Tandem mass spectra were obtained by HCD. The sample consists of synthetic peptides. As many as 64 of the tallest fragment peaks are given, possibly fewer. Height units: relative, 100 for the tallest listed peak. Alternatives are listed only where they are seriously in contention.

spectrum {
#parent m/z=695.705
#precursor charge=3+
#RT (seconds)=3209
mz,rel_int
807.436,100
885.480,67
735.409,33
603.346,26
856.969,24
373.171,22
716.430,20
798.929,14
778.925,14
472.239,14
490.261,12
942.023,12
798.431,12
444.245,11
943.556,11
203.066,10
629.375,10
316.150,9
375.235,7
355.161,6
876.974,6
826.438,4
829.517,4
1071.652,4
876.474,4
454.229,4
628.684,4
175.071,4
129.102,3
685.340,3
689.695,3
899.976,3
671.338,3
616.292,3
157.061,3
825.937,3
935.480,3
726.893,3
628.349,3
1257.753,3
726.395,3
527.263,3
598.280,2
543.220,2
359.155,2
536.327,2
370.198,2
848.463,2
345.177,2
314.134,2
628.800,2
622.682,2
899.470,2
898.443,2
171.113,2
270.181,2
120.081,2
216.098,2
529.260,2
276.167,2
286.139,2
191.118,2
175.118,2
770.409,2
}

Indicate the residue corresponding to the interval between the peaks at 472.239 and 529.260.
gap=57.021; residue=glycine (G); residue mass=57.021

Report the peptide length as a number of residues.
Residue count: 19.

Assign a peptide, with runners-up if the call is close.
SDLGVGSPDWKNLLIDVTR (very high)

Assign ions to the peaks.
y14++ 807.436
y16++ 885.480
y12++ 735.409
y5+ 603.346
y15++ 856.969
b4+ 373.171
y6+ 716.430
y14-NH3++ 798.929
y13++ 778.925
b5+ 472.239
y4+ 490.261
y17++ 942.023
b15++ 798.431
a5+ 444.245
y8+ 943.556
b2+ 203.066
y10++ 629.375
b3+ 316.150
y3+ 375.235
b4-H2O+ 355.161
y16-NH3++ 876.974
y7+ 829.517
y9+ 1071.652
y16-H2O++ 876.474
b5-H2O+ 454.229
y17+++ 13C 628.684
a2+ 175.071
b13++ 685.340
precursor-H2O+++ 689.695
b7+ 616.292
y12-NH3++ 726.893
y17+++ 628.349
internal PDWK 527.263
b7-H2O+ 598.280
y9++ 536.327
y15-NH3++ 848.463
a4+ 345.177
b12++ 628.800
internal LG 171.113
internal LGV 270.181
b6+ 529.260
y2+ 276.167
internal DLG 286.139
y1+ 175.118
y13-NH3++ 770.409